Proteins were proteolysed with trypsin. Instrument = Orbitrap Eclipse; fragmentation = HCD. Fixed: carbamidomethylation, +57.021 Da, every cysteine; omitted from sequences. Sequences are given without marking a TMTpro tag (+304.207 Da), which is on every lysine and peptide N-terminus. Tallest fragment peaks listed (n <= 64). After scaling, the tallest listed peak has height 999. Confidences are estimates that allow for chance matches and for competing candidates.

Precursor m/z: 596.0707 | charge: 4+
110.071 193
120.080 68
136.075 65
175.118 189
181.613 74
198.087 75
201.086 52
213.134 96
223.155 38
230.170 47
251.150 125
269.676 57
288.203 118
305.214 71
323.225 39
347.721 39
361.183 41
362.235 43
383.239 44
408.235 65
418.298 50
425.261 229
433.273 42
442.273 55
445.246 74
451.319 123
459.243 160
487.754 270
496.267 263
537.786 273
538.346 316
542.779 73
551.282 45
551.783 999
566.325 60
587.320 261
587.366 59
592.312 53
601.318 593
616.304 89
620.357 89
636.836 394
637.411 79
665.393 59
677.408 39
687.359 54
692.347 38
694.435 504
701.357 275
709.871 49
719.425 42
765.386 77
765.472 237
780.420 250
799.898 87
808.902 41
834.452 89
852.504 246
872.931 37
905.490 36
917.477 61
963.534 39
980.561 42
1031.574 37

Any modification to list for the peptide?
No, none to report.

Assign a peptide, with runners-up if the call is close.
* GFGVDHGQVAEQSAGVLHLR (very strong)

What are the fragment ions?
{"551.783": "b8 2+", "601.318": "b9 2+", "694.435": "y6", "636.836": "b10 2+", "538.346": "y4", "701.357": "b11 2+", "487.754": "b7 2+", "780.420": "b5", "852.504": "y8", "765.472": "y7", "425.261": "y3", "110.071": "imm(H)", "175.118": "y1", "459.243": "b6 2+", "251.150": "int. LH", "288.203": "y2", "213.134": "y3 2+", "799.898": "b13-H2O 2+", "637.411": "y5", "765.386": "b12 2+", "542.779": "b8-H2O 2+", "305.214": "intact tag", "120.080": "imm(F)", "408.235": "y3-NH3", "917.477": "b6", "566.325": "b3", "665.393": "b4", "269.676": "y4 2+", "592.312": "b9-H2O 2+", "201.086": "int. AE", "383.239": "y7 2+", "362.235": "b1", "980.561": "y9", "808.902": "b13 2+", "677.408": "y6-NH3", "347.721": "y6 2+", "963.534": "y9-NH3", "223.155": "int. LH-CO", "692.347": "b11-H2O 2+", "872.931": "b15 2+"}

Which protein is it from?
Malonyl-CoA decarboxylase, mitochondrial (MLYCD, O95822), residues 94 to 113.

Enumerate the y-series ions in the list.
y1, y2, y3, y4, y5, y6, y7, y8 and y9.

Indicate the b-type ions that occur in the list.
b1, b3, b4, b5, b6, b7, b8, b9, b10, b11, b12, b13 and b15.